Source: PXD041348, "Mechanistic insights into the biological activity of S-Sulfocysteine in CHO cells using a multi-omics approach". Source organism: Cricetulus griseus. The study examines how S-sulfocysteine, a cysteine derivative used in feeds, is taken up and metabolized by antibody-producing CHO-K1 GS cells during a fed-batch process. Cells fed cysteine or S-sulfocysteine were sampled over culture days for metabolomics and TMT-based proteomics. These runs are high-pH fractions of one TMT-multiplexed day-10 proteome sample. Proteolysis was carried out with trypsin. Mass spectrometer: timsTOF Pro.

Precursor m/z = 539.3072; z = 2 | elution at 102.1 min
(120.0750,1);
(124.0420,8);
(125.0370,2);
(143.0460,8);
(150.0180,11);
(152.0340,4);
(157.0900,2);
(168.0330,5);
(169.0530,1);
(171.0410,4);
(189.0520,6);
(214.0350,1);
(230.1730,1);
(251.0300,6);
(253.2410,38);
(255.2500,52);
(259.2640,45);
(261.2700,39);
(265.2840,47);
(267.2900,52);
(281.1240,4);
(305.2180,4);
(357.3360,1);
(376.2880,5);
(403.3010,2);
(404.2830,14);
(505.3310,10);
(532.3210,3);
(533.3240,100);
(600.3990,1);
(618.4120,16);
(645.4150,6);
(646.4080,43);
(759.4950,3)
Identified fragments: b1 +[TMTpro]-V = 404.2830, b2 +E = 533.3240, b3 +I = 646.4080, b4 +I = 759.4950, a1 = 376.2880, a2 = 505.3310, a3 = 618.4120
Top hit: [TMTpro]-VEIIAND
Estimated confidence: highly likely, 90%
PTMs: a TMTpro tag on the N-terminus | Calculated mass: 1076.6038 Da | Mass error: -3.7 ppm | Matched intensity: 35% | Bonds covered: 4 of 6 | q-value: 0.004 | Precursor neutral mass: 1076.600 Da